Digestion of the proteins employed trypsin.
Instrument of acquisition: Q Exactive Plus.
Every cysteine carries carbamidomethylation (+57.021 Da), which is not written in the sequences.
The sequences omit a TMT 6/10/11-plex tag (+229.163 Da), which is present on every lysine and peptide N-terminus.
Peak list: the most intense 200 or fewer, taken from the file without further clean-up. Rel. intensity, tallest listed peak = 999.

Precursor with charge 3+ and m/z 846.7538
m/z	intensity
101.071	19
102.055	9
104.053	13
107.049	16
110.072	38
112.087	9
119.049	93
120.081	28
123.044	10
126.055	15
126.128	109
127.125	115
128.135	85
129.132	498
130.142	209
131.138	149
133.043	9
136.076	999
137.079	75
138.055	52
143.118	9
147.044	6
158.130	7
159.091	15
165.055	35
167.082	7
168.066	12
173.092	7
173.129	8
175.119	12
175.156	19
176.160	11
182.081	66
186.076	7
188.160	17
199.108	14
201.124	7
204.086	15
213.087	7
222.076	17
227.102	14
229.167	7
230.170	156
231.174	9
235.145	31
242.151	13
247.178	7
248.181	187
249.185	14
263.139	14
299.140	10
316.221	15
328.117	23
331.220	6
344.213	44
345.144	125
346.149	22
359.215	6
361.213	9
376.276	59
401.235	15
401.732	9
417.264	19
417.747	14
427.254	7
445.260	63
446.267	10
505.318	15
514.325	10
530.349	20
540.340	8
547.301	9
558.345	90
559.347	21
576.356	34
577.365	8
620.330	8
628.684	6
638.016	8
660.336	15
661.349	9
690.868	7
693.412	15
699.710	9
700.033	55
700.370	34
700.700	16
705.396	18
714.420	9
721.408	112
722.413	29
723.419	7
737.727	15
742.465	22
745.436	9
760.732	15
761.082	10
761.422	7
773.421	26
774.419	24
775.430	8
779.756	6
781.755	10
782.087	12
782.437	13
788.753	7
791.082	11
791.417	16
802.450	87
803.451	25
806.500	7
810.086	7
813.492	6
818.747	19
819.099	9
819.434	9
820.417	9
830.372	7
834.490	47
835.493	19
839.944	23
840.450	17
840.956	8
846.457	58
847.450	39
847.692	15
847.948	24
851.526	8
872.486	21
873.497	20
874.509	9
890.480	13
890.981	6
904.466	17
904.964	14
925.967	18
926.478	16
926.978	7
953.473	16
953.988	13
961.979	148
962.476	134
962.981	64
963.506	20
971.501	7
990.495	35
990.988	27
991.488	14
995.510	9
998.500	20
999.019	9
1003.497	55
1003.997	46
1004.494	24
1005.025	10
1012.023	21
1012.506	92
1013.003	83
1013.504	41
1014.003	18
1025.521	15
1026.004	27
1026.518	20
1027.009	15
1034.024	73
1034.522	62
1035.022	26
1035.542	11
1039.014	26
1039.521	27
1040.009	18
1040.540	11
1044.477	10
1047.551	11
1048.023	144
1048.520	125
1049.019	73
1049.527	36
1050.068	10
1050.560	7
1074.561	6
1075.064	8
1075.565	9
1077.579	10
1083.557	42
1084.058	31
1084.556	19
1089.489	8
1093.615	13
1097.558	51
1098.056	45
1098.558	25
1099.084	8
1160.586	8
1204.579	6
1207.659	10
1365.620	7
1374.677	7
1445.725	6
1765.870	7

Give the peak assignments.
101.071 imm(Q), 102.055 imm(E), 104.053 imm(M), 112.087 imm(R-NH3), 126.128 reporter, 127.125 reporter, 128.135 reporter, 129.132 reporter, 130.142 reporter, 131.138 reporter, 136.076 imm(Y), 137.079 imm(Y) iso1, 173.092 int. TA, 173.129 int. SL-CO, 182.081 y1, 201.124 int. SL, 230.170 cleaved tag, 231.174 cleaved tag iso1, 235.145 int. VY-CO, 242.151 int. LQ, 263.139 int. VY, 316.221 a1, 344.213 b1, 345.144 y2, 346.149 y2 iso1, 417.264 a2, 427.254 b2-H2O, 445.260 b2, 446.267 b2 iso1, 530.349 a3, 540.340 b3-H2O, 558.345 b3, 559.347 b3 iso1, 693.412 a4, 721.408 b4, 722.413 b4 iso1, 723.419 b4 iso2, 773.421 b11-H2O++, 782.437 b11++, 806.500 a5, 834.490 b5, 835.493 b5 iso1, 839.944 b12++, 840.450 b12++ iso1, 840.956 b12++ iso2, 904.466 b13++, 904.964 b13++ iso1, 953.473 b14-NH3++, 961.979 b14++, 962.476 b14++ iso1, 962.981 b14++ iso2, 1003.497 b15-H2O++, 1003.997 b15-H2O++ iso1, 1004.494 b15-H2O++ iso2, 1012.506 b15++, 1013.003 b15++ iso1, 1013.504 b15++ iso2, 1014.003 b15++ iso3, 1039.014 b16-H2O++, 1039.521 b16-H2O++ iso1, 1048.023 b16++, 1048.520 b16++ iso1, 1049.019 b16++ iso2, 1049.527 b16++ iso3, 1097.558 b17++, 1098.056 b17++ iso1, 1098.558 b17++ iso2

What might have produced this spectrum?
NTLYLQMNSLRDEDTAVYY, 0.99

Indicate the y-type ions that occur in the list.
y1 and y2.

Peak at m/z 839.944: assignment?
The ion at m/z 839.944 is b12++, corresponding to the first 12 residues (NTLYLQMNSLRD), charge 2+.